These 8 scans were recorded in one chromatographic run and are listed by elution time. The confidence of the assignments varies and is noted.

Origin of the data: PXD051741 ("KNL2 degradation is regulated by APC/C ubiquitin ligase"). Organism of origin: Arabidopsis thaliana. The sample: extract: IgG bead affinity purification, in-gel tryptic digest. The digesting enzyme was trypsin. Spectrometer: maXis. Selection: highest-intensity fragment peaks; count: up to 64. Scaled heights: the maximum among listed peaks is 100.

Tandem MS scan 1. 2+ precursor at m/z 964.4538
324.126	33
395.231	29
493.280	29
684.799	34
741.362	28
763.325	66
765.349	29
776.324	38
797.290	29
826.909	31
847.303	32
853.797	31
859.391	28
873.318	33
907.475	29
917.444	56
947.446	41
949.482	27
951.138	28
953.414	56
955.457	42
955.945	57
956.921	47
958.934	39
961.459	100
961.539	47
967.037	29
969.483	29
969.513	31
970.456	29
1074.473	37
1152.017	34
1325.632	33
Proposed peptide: no reliable match

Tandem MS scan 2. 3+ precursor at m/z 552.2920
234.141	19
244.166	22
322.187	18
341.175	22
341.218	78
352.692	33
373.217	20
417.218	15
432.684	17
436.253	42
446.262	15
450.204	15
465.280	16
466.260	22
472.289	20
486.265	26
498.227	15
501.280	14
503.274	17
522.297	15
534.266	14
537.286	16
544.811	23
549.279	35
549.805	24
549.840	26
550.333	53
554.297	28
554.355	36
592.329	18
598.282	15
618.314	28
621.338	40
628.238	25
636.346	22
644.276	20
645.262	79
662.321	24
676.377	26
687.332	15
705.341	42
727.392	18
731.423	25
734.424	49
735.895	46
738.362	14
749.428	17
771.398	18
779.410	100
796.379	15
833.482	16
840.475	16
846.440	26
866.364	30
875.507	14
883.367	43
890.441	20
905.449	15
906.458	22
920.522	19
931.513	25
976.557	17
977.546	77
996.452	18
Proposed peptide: unassigned

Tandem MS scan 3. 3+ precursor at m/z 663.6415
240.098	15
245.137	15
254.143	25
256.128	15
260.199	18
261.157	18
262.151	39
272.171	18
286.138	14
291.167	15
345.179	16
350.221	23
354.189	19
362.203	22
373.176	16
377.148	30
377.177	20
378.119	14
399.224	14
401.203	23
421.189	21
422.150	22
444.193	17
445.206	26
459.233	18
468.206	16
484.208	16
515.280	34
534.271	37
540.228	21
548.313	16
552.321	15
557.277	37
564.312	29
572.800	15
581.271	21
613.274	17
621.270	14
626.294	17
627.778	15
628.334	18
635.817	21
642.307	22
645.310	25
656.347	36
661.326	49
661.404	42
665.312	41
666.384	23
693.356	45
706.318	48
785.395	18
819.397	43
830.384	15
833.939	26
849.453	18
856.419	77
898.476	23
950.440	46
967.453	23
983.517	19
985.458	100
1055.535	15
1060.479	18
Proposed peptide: no reliable match

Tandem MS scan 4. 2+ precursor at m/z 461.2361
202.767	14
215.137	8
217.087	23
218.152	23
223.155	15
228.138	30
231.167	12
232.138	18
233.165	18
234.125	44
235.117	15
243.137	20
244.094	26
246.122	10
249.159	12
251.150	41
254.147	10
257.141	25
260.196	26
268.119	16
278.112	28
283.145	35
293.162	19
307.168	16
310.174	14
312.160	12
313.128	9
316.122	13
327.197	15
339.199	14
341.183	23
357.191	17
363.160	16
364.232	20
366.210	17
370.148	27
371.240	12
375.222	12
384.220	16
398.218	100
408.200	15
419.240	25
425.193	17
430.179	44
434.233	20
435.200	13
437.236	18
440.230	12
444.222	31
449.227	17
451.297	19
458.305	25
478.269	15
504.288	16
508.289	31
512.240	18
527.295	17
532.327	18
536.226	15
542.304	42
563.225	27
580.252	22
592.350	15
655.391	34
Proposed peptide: no peptide assigned

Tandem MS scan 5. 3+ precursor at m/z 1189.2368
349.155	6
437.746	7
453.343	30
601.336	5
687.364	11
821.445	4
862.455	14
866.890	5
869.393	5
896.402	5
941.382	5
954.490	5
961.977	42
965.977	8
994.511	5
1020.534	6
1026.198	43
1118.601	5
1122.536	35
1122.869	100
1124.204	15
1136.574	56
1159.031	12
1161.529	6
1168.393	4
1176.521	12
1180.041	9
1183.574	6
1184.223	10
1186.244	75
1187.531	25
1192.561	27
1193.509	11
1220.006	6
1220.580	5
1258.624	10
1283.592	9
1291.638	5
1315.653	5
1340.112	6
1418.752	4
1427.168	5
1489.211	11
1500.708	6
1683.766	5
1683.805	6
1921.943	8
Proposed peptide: no confident match

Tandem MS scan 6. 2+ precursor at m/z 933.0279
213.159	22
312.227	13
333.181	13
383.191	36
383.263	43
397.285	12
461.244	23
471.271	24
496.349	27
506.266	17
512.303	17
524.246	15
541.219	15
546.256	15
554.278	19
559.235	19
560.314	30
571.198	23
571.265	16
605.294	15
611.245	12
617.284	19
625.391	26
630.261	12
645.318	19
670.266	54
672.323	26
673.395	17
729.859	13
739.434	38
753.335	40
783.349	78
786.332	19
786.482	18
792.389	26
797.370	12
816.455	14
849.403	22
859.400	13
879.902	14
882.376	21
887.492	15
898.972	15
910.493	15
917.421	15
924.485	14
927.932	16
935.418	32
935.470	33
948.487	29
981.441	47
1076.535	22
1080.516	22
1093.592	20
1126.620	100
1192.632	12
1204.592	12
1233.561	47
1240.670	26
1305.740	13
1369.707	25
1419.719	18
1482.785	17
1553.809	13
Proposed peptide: no reliable match

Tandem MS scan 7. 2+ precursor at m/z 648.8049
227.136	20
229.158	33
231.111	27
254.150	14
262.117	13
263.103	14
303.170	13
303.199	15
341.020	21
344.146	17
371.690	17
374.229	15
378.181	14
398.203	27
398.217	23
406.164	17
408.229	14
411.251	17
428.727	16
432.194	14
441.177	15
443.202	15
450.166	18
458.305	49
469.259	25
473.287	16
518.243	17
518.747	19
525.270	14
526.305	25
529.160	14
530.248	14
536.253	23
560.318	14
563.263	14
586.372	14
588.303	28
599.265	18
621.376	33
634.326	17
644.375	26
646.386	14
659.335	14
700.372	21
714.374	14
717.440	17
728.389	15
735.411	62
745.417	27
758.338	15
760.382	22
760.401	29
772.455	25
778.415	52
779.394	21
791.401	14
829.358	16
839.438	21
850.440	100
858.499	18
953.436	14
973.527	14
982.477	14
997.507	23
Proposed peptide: KSQM[Oxidation]MSDALNR [0.25]; else KSQMM[Oxidation]SDALNR [0.15]
Positional isomers that this scan does not fully resolve.
Peak annotations (top candidate):
  473.287 y4
  588.303 y5
  953.436 y8

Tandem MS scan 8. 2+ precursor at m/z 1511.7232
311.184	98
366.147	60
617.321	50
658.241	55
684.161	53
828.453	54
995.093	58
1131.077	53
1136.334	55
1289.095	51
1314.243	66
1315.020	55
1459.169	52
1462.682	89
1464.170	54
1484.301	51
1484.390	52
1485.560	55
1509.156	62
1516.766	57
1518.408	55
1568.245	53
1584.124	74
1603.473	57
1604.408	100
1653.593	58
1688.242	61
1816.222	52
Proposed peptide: not identified